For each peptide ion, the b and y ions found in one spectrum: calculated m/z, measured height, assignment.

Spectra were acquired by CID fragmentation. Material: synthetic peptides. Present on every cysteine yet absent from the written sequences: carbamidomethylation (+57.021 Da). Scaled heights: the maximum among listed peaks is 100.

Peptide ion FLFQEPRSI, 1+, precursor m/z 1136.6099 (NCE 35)
375.235 1 y3
408.228 2 b3
472.288 100 y4
536.287 4 b4
601.330 3 y5
665.329 9 b5
729.389 7 y6
876.457 8 y7
918.483 42 b7
989.541 3 y8
1005.515 17 b8

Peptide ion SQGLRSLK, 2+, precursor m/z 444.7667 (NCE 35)
147.113 11 y1
216.098 21 b2
252.169 1 y4++
260.197 3 y2
273.119 9 b3
308.711 1 y5++
315.172 1 b6++
337.221 9 y6++
347.229 6 y3
371.714 2 b7++
386.203 2 b4
401.251 18 y7++
503.330 7 y4
542.305 7 b5
616.414 9 y5
629.337 6 b6
673.436 100 y6
742.421 50 b7
801.494 1 y7

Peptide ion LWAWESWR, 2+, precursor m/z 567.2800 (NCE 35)
175.119 2 y1
300.171 40 b2
361.198 6 y2
371.208 15 b3
417.698 2 y6++
448.230 11 y3
510.738 8 y7++
557.287 7 b4
577.273 14 y4
686.330 6 b5
763.352 31 y5
773.362 2 b6
834.389 100 y6
959.441 2 b7
1020.469 5 y7

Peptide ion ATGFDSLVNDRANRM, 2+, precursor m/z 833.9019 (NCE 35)
306.159 1 y2
377.182 1 b4
420.202 2 y3
488.243 2 y8++
491.239 6 y4
492.209 4 b5
544.785 2 y9++
579.241 5 b6
588.301 100 y10++
588.786 31 b11++
624.304 1 b12++
645.815 3 y11++
647.341 33 y5
681.326 1 b13++
692.325 4 b7
719.349 5 y12++
747.860 7 y13++
759.376 33 b14++
762.368 1 y6
791.393 5 b8
798.383 7 y14++
876.410 1 y7
905.436 1 b9
975.479 1 y8
1020.463 10 b10
1088.563 1 y9
1175.595 1 y10
1176.564 5 b11
1247.601 2 b12
1290.622 1 y11
1361.644 2 b13
1437.690 1 y12
1494.712 1 y13

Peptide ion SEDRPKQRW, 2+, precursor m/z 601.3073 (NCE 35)
205.097 2 y1
217.082 1 b2
244.609 1 b4++
293.135 1 b5++
309.180 1 y4++
332.109 1 b3
357.182 2 b6++
357.706 2 y5++
361.198 1 y2
421.212 1 b7++
435.756 97 y6++
488.210 13 b4
489.257 6 y3
493.270 100 y7++
499.262 44 b8++
585.263 5 b5
617.352 2 y4
713.358 3 b6
714.405 26 y5
841.416 3 b7
985.533 1 y7

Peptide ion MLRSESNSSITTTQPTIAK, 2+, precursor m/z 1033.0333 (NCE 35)
331.234 4 y3
401.233 9 b3
432.282 3 y4
488.265 4 b4
496.727 2 b9++
529.334 47 y5
537.314 1 y10++
553.269 1 b10++
603.793 2 b11++
617.308 7 b5
624.346 1 y12++
654.317 2 b12++
657.393 3 y6
704.340 4 b6
704.840 4 b13++
758.441 11 y7
789.404 1 y15++
817.396 3 b15++
818.383 7 b7
859.488 18 y8
867.920 5 b16++
905.415 11 b8
910.971 6 y17++
924.462 5 b17++
959.981 7 b18++
960.536 28 y9
967.513 8 y18++
992.447 9 b9
1073.620 4 y10
1105.531 37 b10
1160.652 8 y11
1206.578 19 b11
1247.684 4 y12
1307.626 17 b12
1361.727 1 y13
1408.674 26 b13
1448.759 8 y14
1536.732 100 b14
1577.802 1 y15
1633.785 1 b15
1664.834 3 y16
1734.833 7 b16
1820.935 1 y17
1847.917 10 b17
1918.954 4 b18

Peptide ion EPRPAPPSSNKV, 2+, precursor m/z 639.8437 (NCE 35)
227.103 1 b2
246.181 1 y2
316.174 1 y6++
360.224 1 y3
373.203 1 b7++
383.204 1 b3
400.219 1 y8++
416.719 1 b8++
447.256 1 y4
460.235 1 b9++
480.257 1 b4
517.257 5 b10++
526.796 2 y10++
534.288 3 y5
551.294 5 b5
575.322 100 y11++
581.304 3 b11++
631.341 51 y6
648.346 1 b6
728.394 5 y7
745.399 1 b7
799.431 1 y8
832.431 1 b8
896.484 2 y9
919.463 1 b9
1033.506 2 b10
1052.585 1 y10
1149.637 1 y11
1161.601 1 b11

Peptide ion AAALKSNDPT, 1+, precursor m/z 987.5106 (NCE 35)
327.203 3 b4
332.145 1 y3
446.188 1 y4
455.298 2 b5
533.220 1 y5
542.330 4 b6
656.373 4 b7
661.315 7 y6
771.400 100 b8
774.399 5 y7
845.436 4 y8
868.452 2 b9
916.473 1 y9

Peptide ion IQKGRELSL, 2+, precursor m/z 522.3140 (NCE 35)
214.137 1 b4++
219.134 7 y2
242.150 30 b2
292.187 1 b5++
309.184 1 y5++
332.218 1 y3
337.695 1 y6++
356.709 3 b6++
370.245 2 b3
401.743 40 y7++
413.251 17 b7++
427.266 1 b4
456.767 46 b8++
461.261 1 y4
465.772 31 y8++
583.367 3 b5
617.362 2 y5
674.383 59 y6
712.410 6 b6
802.478 100 y7
825.494 12 b7
912.526 2 b8
930.537 3 y8

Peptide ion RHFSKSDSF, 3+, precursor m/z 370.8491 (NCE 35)
147.587 29 b2++
166.086 41 y1
221.121 7 b3++
253.118 18 y2
264.638 15 b4++
292.140 3 y5++
294.167 53 b2
328.685 12 b5++
409.190 35 y7++
429.714 38 b7++
441.236 14 b3
455.177 19 y4
473.230 100 b8++
528.268 2 b4
583.272 11 y5
670.304 9 y6
817.373 6 y7

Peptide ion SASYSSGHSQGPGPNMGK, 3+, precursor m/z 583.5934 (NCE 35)
168.091 1 y3++
204.134 1 y2
225.112 1 y4++
246.108 2 b3
302.150 1 y6++
335.175 1 y3
350.676 4 y7++
379.187 4 y8++
389.162 1 b8++
409.172 2 b4
432.678 1 b9++
443.216 2 y9++
449.218 1 y4
486.732 2 y10++
496.204 3 b5
525.218 79 b11++
546.270 3 y5
555.261 5 y11++
583.772 1 y12++
602.255 1 b13++
603.292 1 y6
627.288 9 y13++
640.257 1 b7
670.804 36 y14++
700.345 4 y7
752.336 27 y15++
757.366 5 y8
773.323 3 b16++
777.316 1 b8
795.852 100 y16++
801.834 3 b17++
831.370 1 y17++
864.348 1 b9
885.425 1 y9
972.457 1 y10
992.407 2 b10
1049.428 1 b11
1253.569 1 y13